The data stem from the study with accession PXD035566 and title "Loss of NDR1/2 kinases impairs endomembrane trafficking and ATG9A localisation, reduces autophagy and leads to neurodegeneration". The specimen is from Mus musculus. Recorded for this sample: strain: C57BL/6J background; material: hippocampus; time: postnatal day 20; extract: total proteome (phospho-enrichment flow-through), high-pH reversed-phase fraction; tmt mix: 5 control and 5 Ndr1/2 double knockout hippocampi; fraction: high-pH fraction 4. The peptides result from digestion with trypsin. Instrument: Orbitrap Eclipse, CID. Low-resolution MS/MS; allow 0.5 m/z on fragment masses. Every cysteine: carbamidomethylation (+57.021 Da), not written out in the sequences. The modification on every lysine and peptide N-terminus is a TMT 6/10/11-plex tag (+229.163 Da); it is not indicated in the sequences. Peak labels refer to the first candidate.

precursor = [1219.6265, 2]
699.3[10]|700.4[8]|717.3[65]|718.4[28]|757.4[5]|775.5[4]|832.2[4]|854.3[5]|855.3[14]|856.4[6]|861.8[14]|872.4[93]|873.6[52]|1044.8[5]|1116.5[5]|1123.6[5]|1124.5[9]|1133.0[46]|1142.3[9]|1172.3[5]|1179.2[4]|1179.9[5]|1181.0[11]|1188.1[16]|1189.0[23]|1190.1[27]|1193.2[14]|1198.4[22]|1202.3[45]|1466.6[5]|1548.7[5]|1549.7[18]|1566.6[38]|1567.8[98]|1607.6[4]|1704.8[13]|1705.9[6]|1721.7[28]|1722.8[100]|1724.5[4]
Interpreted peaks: 717.3: y(6), 832.2: y(7) +D, 1566.6: y(15), 757.4: b(6), 872.4: b(7) +D, 1721.7: b(16), 861.8: b(16)(2+), 1133.0: b(21)(2+), 699.3: y(6)-H2O, 1548.7: y(15)-H2O, 1549.7: y(15)-NH3, 854.3: b(7)-H2O, 855.3: b(7)-NH3, 1198.4: b(11)-H2O, 1704.8: b(16)-NH3, 718.4: y(6) M+1, 856.4: b(7)-NH3 M+1, 873.6: b(7) M+1, 1705.9: b(16)-NH3 M+1
Candidate peptides:
1. RGTGGVDTAATGSVFDISNLDR | 0.90
Molecular formula: C99[13C]4H169N30[15N]O37
Monoisotopic mass: 2437.2400 Da
Precursor mass error: -0.6 ppm
Bonds covered: 5 of 21
Source protein: Creatine kinase U-type, mitochondrial (Ckmt1, P30275)
Protein positions: 354-375
Taxon: Mus musculus
Measured neutral mass: 2437.238 Da